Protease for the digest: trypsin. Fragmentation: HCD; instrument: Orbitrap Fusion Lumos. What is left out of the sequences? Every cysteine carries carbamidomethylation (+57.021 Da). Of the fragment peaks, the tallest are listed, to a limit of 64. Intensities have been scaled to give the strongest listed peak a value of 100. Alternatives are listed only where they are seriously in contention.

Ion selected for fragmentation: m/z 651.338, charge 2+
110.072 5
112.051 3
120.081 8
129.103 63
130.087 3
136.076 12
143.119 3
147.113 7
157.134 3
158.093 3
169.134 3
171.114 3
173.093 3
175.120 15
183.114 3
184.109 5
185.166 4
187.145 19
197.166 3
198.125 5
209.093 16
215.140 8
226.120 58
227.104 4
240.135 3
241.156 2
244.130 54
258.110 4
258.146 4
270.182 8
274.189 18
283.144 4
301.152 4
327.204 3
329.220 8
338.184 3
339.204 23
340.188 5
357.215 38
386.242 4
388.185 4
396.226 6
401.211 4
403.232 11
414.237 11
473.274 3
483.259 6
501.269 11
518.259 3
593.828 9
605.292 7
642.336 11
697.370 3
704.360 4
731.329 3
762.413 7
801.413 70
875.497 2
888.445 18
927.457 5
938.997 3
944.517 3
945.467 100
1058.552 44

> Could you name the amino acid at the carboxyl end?
Residue: arginine (R).

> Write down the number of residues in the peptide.
Its length is 12 residues.

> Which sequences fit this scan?
1) DKIGSPVSDEVR (very high)

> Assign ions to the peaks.
int(IG-CO): 143.119
y1-NH3: 158.093
int(IG): 171.114
y1: 175.120
b2-H2O: 226.120
b2-NH3: 227.104
int(IGS-H2O): 240.135
b2: 244.130
int(IGS): 258.146
y2: 274.189
a3: 329.220
b3-H2O: 339.204
b3-NH3: 340.188
b3: 357.215
a4: 386.242
b4-H2O: 396.226
y7 2+: 401.211
y3: 403.232
b4: 414.237
a5: 473.274
b5-H2O: 483.259
b5: 501.269
y4: 518.259
y11 2+: 593.828
y5: 605.292
parent-H2O 2+: 642.336
y6: 704.360
y7: 801.413
y8: 888.445
y9-H2O: 927.457
y9: 945.467
y10: 1058.552

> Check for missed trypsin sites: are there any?
The enzyme failed to cut after K2, giving a count of 1.

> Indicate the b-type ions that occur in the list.
b2, b3, b4 and b5.